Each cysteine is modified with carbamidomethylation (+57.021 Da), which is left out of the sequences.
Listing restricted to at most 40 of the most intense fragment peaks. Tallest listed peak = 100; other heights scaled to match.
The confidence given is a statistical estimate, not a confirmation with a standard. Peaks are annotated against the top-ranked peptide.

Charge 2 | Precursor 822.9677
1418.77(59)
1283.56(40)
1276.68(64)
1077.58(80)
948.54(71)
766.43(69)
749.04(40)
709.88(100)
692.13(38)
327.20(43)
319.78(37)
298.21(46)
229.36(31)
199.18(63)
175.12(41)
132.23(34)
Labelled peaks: {"y1": 175.12, "y8": 948.54, "y9": 1077.58, "y11": 1276.68, "y13": 1418.77, "y13 2+": 709.88, "y14 2+": 766.43, "b3": 298.21, "a2": 199.18, "internal-IAAA": 327.20}
Best hit: IIAAAQESKTETVKR
Reliability: 99%
Molecular formula: C70H125N21O24; Cleavages seen: 7 of 14; From protein: Inner spore coat protein (BATR1942_13715, A0ABM5M0W4); Location: 67-81; Protein's organism: Bacillus atrophaeus; Observed mass: 1643.921 Da; Order not shown by the fragments: A5-Q6, S8-K14

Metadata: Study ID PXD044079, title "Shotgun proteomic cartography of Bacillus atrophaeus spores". Sample: Bacillus atrophaeus ATCC 9372. Sample conditions: strain: ATCC 9372; material: spores; extract: SDS-PAGE single band, trypsin digest. Protease for the digest: trypsin. The instrument used was Q Exactive HF.